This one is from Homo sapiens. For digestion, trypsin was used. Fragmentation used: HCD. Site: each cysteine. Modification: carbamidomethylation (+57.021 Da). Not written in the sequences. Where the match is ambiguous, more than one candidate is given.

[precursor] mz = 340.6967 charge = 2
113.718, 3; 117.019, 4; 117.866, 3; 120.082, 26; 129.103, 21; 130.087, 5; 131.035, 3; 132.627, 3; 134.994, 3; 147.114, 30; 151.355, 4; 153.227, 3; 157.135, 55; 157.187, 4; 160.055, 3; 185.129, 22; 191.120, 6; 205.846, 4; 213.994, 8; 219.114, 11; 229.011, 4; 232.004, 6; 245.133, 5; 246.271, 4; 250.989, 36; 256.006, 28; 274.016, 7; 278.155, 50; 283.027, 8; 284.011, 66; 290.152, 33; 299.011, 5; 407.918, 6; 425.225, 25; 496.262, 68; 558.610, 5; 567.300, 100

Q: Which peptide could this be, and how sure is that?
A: LAAFMK
Confidence in the match: 99%
Next best: none in contention

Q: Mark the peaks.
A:
567.30 y5
496.26 y4
157.14 a2
278.16 y2
290.15 int AAF
147.11 y1
120.08 Imm-F
425.23 y3
185.13 b2
129.10 y1-H2O
219.11 int AF
191.12 int AF-CO
130.09 y1-NH3

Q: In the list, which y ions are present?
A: y1, y2, y3, y4 and y5.

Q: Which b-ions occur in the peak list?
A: b2.